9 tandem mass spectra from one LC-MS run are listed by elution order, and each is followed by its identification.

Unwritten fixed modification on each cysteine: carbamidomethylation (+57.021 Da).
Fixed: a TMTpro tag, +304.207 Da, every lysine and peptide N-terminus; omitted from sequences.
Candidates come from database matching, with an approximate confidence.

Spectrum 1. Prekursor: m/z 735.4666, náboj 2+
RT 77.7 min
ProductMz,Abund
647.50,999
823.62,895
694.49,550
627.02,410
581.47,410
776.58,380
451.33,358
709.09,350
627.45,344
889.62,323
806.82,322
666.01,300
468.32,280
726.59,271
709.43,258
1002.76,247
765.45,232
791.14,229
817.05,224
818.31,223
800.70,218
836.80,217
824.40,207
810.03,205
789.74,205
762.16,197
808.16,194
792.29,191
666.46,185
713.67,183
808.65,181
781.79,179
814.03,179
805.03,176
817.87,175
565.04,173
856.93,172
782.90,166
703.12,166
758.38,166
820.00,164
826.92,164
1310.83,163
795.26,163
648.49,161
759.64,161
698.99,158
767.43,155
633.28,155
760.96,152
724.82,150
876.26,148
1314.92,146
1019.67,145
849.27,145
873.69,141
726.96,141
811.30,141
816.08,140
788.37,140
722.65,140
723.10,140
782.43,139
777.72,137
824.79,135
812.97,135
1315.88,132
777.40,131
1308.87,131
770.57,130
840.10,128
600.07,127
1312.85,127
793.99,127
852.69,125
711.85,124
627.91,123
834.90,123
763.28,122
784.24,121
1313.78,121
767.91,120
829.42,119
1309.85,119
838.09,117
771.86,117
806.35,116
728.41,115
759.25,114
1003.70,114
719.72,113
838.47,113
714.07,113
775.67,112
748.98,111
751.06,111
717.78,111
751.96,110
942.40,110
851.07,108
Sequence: YLIEPVK
Estimated confidence: fairly high
Other candidates: none
Calculated monoisotopic mass: 1468.9150 Da; Share of listed intensity explained: 28%
Peak annotations: {"y1": 451.33, "y3": 647.50, "y4": 776.58, "y5": 889.62, "y6": 1002.76, "b1": 468.32, "b2": 581.47, "b3": 694.49, "b4": 823.62, "b6": 1019.67, "a3": 666.46, "p-H2O²⁺": 726.59, "y3+i": 648.49, "y4+i": 777.40, "y6+i": 1003.70}

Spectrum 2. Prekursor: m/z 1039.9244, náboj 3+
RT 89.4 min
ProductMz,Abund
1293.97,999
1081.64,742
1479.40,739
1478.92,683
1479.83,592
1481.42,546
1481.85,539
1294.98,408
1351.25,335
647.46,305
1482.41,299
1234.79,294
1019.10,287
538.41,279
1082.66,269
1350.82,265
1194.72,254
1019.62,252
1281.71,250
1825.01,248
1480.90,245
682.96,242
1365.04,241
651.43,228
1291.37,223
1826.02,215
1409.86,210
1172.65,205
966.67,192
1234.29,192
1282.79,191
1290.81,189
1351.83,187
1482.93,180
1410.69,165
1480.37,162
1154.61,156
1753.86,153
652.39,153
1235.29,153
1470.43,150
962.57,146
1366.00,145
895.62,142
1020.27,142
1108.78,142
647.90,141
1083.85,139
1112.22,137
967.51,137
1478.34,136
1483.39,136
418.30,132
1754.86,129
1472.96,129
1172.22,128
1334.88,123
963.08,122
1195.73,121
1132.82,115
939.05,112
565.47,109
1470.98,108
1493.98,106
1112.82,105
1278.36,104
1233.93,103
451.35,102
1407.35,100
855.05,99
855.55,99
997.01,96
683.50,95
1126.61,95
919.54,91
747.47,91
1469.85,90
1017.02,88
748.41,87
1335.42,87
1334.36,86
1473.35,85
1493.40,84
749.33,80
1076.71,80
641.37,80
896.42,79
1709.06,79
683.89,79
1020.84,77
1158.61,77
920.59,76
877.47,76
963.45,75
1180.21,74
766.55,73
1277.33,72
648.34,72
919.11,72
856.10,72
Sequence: IFSNEADLSGASQEAPLKLSK
Estimated confidence: high
Other candidates: none
Calculated monoisotopic mass: 3116.7539 Da; Share of listed intensity explained: 45%
Peak annotations: {"y1": 451.35, "y2": 538.41, "y3": 651.43, "y4": 1083.85, "y6": 1293.97, "y6²⁺": 647.46, "y7": 1365.04, "y8": 1493.98, "y10": 1709.06, "y10²⁺": 855.05, "y12²⁺": 919.11, "y13²⁺": 962.57, "y14²⁺": 1019.10, "y15²⁺": 1076.71, "y16²⁺": 1112.22, "y18²⁺": 1233.93, "y19²⁺": 1277.33, "y20²⁺": 1350.82, "b1": 418.30, "b2": 565.47, "b4": 766.55, "b5": 895.62, "b6": 966.67, "b7": 1081.64, "b8": 1194.72, "b9": 1281.71, "b11": 1409.86, "b14": 1753.86, "b15": 1825.01, "b19²⁺": 1290.81, "b20²⁺": 1334.36, "b5+i": 896.42, "b6+i": 967.51, "b7+i": 1082.66, "b8+i": 1195.73, "b9+i": 1282.79, "y6+i": 1294.98, "y7+i": 1366.00, "b11+i": 1410.69, "b14+i": 1754.86, "b15+i": 1826.02}

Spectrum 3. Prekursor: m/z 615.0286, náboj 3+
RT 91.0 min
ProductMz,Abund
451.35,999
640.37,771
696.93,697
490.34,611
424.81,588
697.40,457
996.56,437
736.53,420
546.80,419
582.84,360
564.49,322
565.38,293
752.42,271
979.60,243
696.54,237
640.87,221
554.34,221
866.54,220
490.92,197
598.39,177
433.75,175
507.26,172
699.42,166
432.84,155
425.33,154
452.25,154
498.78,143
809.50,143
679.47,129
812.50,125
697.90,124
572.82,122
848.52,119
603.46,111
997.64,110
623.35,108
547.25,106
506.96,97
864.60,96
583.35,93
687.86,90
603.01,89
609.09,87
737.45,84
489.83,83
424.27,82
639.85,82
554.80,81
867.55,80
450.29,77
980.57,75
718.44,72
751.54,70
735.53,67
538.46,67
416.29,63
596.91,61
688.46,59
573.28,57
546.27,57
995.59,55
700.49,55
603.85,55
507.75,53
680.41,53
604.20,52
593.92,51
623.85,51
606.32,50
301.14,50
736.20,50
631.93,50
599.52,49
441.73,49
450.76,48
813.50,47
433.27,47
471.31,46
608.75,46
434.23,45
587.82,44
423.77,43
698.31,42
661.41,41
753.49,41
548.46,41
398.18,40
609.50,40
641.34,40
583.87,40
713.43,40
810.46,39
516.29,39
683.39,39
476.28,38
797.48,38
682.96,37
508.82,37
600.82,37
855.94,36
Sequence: IM(ox)MLGIQGDLK
Estimated confidence: fairly high
Other candidates: none
Calculated monoisotopic mass: 1842.0604 Da; Share of listed intensity explained: 44%
Peak annotations: {"y1": 451.35, "y2": 564.49, "y3": 679.47, "y4": 736.53, "y5": 864.60, "y5²⁺": 432.84, "y9²⁺": 639.85, "y10²⁺": 713.43, "b4": 809.50, "b5": 866.54, "b5²⁺": 433.75, "b6": 979.60, "b6²⁺": 490.34, "b7²⁺": 554.34, "b8²⁺": 582.84, "b10²⁺": 696.93, "b5-H2O": 848.52, "b5-H2O²⁺": 424.81, "p-H2O³⁺": 609.09, "y1+i": 452.25, "y3+i": 680.41, "y4+i": 737.45, "b4+i": 810.46, "b5+i": 867.55, "b6+i": 980.57}

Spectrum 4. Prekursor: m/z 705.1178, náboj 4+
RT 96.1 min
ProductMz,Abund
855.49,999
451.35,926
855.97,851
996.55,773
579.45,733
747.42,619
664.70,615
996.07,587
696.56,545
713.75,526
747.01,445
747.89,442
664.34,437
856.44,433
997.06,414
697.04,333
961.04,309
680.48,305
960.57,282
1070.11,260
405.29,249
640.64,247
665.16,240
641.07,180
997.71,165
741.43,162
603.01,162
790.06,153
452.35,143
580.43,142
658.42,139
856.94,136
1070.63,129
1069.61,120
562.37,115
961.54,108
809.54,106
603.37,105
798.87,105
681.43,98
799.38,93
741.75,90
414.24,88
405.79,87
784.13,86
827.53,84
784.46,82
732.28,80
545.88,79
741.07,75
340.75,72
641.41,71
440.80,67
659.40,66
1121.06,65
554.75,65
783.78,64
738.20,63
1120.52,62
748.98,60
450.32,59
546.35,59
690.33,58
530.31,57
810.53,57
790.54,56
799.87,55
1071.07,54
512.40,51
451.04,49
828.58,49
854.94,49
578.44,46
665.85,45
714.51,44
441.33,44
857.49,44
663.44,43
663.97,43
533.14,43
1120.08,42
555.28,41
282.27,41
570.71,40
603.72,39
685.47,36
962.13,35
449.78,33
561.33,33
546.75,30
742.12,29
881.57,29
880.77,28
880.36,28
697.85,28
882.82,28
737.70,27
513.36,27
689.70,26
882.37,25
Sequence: GDTFSCMVGHEALPLAFTQK
Estimated confidence: fairly high
Other candidates: none
Calculated monoisotopic mass: 2816.4487 Da; Share of listed intensity explained: 30%
Peak annotations: {"y1": 451.35, "y2": 579.45, "y3": 680.48, "y4": 827.53, "y4²⁺": 414.24, "b3": 578.44, "b12²⁺": 798.87, "b13²⁺": 855.49, "b15²⁺": 960.57, "b16²⁺": 996.07, "b17²⁺": 1069.61, "y2-NH3": 562.37, "y4-H2O": 809.54, "b12-H2O²⁺": 790.06, "a5": 784.46, "y1+i": 452.35, "y2+i": 580.43, "y3+i": 681.43, "y4+i": 828.58}

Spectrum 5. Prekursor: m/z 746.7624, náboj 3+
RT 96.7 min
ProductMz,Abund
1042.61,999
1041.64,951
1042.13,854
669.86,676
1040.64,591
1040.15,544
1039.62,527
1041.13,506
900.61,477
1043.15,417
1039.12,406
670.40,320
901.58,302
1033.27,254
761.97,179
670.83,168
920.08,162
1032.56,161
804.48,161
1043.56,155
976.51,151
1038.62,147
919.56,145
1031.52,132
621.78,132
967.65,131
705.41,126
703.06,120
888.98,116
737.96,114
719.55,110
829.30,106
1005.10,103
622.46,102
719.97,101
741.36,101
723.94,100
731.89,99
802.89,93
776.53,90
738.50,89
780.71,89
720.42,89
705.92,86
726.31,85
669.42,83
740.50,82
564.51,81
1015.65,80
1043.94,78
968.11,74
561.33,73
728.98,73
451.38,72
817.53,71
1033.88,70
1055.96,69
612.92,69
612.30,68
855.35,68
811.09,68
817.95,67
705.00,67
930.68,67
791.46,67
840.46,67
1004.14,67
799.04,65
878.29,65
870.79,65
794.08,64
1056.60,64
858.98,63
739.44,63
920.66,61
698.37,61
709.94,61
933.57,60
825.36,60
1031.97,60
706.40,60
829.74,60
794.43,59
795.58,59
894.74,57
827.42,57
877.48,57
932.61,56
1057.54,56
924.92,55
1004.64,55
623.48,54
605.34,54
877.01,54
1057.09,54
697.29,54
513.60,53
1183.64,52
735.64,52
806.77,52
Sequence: SVNGKEDAIWELLR
Estimated confidence: high
Other candidates: none
Calculated monoisotopic mass: 2237.2665 Da; Share of listed intensity explained: 17%
Peak annotations: {"y6": 829.30, "y7": 900.61, "y8": 1015.65, "y11²⁺": 817.53, "b3": 605.34, "b7²⁺": 669.86, "b8²⁺": 705.41, "b9²⁺": 761.97, "b11²⁺": 919.56, "b12²⁺": 976.51, "b13²⁺": 1032.56, "y7+i": 901.58}

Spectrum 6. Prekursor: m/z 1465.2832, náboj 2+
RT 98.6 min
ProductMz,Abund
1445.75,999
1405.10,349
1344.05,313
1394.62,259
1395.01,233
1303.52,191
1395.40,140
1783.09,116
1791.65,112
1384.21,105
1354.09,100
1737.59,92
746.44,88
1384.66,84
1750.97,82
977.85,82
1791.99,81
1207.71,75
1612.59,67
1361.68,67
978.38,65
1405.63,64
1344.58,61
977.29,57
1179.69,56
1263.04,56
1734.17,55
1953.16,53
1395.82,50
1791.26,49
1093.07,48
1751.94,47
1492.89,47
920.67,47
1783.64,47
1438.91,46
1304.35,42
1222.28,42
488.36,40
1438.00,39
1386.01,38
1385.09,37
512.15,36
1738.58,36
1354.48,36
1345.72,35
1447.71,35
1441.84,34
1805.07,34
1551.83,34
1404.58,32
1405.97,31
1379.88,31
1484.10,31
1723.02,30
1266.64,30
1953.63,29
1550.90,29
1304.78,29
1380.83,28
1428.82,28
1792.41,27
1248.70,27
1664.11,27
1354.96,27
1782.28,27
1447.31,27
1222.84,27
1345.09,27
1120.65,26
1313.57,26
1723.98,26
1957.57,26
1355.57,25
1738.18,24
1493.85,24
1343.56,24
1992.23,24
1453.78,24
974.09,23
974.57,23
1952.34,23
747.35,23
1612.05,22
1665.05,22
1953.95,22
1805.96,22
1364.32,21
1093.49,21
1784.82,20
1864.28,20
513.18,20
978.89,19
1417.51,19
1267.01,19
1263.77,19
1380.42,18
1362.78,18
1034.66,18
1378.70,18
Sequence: NVLDCCISLLTESSLKPTDR
Estimated confidence: fairly high
Other candidates: none
Calculated monoisotopic mass: 2928.5546 Da; Share of listed intensity explained: 15%
Peak annotations: {"y4": 488.36, "y5": 920.67, "y7": 1120.65, "y8": 1207.71, "y11": 1550.90, "y13": 1750.97, "b4": 746.44, "b7": 1179.69, "b8": 1266.64, "b9": 1379.88, "b10": 1492.89, "b12": 1723.02, "b8-H2O": 1248.70, "b9-H2O": 1361.68, "b13-H2O": 1791.99, "b4+i": 747.35, "b10+i": 1493.85, "y11+i": 1551.83, "b12+i": 1723.98, "y13+i": 1751.94}

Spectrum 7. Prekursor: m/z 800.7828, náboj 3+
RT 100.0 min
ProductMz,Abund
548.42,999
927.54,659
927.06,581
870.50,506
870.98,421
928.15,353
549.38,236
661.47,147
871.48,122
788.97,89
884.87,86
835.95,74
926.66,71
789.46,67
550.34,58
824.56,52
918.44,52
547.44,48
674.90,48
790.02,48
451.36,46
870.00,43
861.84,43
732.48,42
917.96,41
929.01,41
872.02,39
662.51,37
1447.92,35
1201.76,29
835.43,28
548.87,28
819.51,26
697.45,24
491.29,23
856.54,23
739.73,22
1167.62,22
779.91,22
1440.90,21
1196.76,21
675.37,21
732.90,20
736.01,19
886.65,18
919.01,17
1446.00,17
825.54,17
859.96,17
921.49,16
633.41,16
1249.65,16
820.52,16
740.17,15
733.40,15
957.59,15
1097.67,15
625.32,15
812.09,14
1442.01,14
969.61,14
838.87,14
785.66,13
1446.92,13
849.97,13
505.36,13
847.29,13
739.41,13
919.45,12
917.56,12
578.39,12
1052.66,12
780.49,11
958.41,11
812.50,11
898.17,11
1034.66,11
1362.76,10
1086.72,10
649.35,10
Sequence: WSAGLTNSQVDLYIPK
Estimated confidence: high
Other candidates: none
Calculated monoisotopic mass: 2399.3346 Da; Share of listed intensity explained: 43%
Peak annotations: {"y1": 451.36, "y2": 548.42, "y3": 661.47, "y4": 824.56, "b1": 491.29, "b5": 819.51, "b12²⁺": 788.97, "b13²⁺": 870.50, "b14²⁺": 927.06, "b12-H2O²⁺": 779.91, "y3+i": 662.51, "b5+i": 820.52, "y4+i": 825.54}

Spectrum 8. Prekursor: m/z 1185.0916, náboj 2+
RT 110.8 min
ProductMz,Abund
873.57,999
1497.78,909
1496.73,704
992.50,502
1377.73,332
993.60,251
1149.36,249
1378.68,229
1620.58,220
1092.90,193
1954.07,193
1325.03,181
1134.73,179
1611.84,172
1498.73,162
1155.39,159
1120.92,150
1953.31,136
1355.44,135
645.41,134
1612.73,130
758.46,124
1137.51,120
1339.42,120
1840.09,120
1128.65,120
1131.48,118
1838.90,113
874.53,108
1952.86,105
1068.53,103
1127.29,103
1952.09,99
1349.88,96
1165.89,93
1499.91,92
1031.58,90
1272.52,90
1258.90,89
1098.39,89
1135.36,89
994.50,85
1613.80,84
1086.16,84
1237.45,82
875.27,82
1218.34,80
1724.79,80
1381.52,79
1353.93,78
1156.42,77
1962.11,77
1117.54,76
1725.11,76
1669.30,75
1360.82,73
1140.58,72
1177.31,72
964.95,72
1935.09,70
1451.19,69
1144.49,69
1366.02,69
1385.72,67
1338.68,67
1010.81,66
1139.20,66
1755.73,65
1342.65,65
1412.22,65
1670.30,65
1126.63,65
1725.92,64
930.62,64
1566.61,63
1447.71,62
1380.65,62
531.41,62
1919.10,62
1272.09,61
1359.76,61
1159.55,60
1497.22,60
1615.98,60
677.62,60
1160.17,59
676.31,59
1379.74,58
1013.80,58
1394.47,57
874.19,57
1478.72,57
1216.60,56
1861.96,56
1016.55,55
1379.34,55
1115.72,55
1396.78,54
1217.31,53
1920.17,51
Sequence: LLNLDGTCADSYSFVFSR
Estimated confidence: high
Other candidates: none
Calculated monoisotopic mass: 2368.1694 Da; Share of listed intensity explained: 36%
Peak annotations: {"y8": 992.50, "y11": 1338.68, "y13": 1496.73, "y14": 1611.84, "y15": 1724.79, "y16": 1838.90, "b2": 531.41, "b3": 645.41, "b4": 758.46, "b5": 873.57, "b6": 930.62, "b7": 1031.58, "b10": 1377.73, "b14": 1861.96, "y13-H2O": 1478.72, "b10-H2O": 1359.76, "b10-NH3": 1360.82, "b11-NH3": 1447.71, "y8+i": 993.60, "b10+i": 1378.68, "y14+i": 1612.73, "y16+i": 1840.09}

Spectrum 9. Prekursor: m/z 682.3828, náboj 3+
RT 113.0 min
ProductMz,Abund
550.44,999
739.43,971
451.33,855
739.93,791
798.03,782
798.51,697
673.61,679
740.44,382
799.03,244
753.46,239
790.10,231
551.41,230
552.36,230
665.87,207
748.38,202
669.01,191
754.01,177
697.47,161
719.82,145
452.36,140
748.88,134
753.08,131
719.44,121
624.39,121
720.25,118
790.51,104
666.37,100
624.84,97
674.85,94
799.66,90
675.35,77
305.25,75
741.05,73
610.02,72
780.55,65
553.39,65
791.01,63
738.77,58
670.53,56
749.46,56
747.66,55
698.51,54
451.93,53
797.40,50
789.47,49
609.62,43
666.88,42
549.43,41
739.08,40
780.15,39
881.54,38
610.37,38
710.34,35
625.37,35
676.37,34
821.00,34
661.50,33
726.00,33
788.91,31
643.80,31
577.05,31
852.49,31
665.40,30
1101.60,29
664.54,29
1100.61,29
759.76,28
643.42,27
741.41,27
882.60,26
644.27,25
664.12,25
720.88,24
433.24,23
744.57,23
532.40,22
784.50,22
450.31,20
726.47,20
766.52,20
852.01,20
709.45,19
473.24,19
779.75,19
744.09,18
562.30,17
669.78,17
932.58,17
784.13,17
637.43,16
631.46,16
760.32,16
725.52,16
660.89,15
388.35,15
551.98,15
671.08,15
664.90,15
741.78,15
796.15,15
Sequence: GTVFFDEFTFVK
Estimated confidence: high
Other candidates: none
Calculated monoisotopic mass: 2044.1167 Da; Share of listed intensity explained: 46%
Peak annotations: {"y1": 451.33, "y2": 550.44, "y3": 697.47, "y4": 798.51, "y8²⁺": 669.01, "b7": 1100.61, "b8²⁺": 624.39, "b10²⁺": 748.38, "b11²⁺": 798.03, "y2-H2O": 532.40, "b9-H2O²⁺": 665.87, "b10-H2O²⁺": 739.43, "y2+i": 551.41, "y3+i": 698.51}

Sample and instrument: Taxon: Macaca mulatta. Conditions of this sample: run type: fraction series; material: seminal fluid; mixed conditions: pre-THC, moderate THC, heavy THC and post-discontinuation samples plus pooled reference. Protein cleavage by trypsin. The mass spectrometer was Orbitrap Fusion. Fragments were measured at unit resolution, so match them within 0.5 m/z.